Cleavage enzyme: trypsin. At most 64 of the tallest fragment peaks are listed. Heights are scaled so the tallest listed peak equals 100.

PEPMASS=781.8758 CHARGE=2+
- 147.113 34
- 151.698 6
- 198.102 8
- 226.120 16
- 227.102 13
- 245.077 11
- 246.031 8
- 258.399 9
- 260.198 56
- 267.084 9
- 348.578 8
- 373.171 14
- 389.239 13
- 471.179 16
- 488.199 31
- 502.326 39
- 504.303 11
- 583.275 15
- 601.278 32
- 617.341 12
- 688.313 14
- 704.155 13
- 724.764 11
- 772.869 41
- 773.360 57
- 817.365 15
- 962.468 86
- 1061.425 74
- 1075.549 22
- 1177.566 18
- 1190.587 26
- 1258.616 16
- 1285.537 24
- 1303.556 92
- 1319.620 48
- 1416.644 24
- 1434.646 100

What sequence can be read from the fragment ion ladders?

For the precursor at m/z 781.8758 in charge state 2+, the neutral mass is 1561.737 Da.

y series from the C-terminal end, starting value H2O + H+ (19.018):
y1 147.113: +128.095 = K
y2 260.198: +113.085 = L/I
y3 389.239: +129.041 = E
y4 502.326: +113.087 = L/I
y5 617.341: +115.015 = D
y ion 962.468: +345.127 = an open gap
y ion 1075.549: +113.081 = L/I
y ion 1190.587: +115.038 = D
y ion 1319.620: +129.033 = E
y ion 1434.646: +115.026 = D
How far from the last y ion to MH+? 128.10 = K

Series: b; read from: N-terminus; start: a proton (1.007):
b ion 373.171: +372.164 = possibly W + W
b ion 488.199: +115.028 = D
b ion 601.278: +113.079 = L/I
b ion 688.313: +87.035 = S
b ion 817.365: +129.052 = E
b ion 1061.425: +244.060 = a gap (could be D + E, in either order)
b ion 1303.556: +242.131 = a gap (could be E + L/I, or K + N, in either order)
b ion 1416.644: +113.088 = L/I
Spacing between the final b ion and MH+ minus water: 128.09 = K

Between the cleavages of b 817.365 and y 617.341, by the precursor mass: 129.05 = E

Peptide: KDEDLSEEDLELK | calculated mass: 1561.736 Da. Caveat: nothing in these steps tells L from I.

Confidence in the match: confident
Assignments: 1434.646 is y12, 1303.556 is b11, 962.468 is y8, 1061.425 is b9, 773.360 is parent-NH3^2+, 260.198 is y2, 1319.620 is y11, 772.869 is parent-H2O^2+, 502.326 is y4, 147.113 is y1, 601.278 is b5, 488.199 is b4, 1190.587 is y10, 1285.537 is b11-H2O, 1416.644 is b12, 1075.549 is y9, 226.120 is b2-H2O, 471.179 is b4-NH3, 583.275 is b5-H2O, 817.365 is b7, 373.171 is b3, 688.313 is b6, 227.102 is b2-NH3, 389.239 is y3, 617.341 is y5, 245.077 is internal DE